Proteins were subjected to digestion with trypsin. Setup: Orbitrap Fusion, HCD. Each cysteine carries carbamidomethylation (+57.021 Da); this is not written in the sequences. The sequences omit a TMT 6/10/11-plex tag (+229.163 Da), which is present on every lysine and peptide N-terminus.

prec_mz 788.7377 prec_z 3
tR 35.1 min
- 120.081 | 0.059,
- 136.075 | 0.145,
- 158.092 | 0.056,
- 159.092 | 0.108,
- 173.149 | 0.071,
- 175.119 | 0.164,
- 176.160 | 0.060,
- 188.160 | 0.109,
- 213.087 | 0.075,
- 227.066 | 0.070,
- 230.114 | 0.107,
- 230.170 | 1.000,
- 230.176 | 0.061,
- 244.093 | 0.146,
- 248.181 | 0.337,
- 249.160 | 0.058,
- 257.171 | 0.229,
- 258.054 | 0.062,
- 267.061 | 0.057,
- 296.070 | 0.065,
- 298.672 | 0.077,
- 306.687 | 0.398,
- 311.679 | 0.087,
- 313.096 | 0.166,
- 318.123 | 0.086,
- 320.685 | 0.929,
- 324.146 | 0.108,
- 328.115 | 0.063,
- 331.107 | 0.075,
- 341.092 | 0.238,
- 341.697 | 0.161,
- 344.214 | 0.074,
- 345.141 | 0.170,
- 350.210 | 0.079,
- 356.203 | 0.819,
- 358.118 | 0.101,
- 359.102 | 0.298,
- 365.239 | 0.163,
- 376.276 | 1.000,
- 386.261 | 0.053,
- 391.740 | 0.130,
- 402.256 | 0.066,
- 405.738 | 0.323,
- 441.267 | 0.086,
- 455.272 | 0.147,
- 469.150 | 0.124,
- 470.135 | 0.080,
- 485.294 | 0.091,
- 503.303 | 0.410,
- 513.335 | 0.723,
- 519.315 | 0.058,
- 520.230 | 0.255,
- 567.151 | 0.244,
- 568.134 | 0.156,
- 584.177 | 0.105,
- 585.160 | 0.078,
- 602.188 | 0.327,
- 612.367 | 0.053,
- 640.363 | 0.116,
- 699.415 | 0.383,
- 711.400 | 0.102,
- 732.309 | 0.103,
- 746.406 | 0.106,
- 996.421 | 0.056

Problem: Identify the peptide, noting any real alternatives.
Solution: TATHAVVFAQLYTPDGQCR (confidence 99%)

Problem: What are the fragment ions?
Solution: 120.081 [imm(F)], 136.075 [imm(Y)], 158.092 [y1-NH3], 175.119 [y1], 230.170 [cleaved tag], 311.679 [b4-H2O^2], 318.123 [y2-NH3], 320.685 [b4^2], 356.203 [b5^2], 402.256 [b2], 405.738 [b6^2], 455.272 [b7^2], 485.294 [b3-H2O], 503.303 [b3], 520.230 [y4], 612.367 [a4], 640.363 [b4], 711.400 [b5], 732.309 [y6], 996.421 [y8]

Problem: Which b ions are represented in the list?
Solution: b2, b3, b4, b5, b6 and b7.

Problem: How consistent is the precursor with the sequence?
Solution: The theoretical m/z is 788.7371, which gives an error of +0.7 ppm.

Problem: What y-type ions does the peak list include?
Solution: y1, y4, y6 and y8.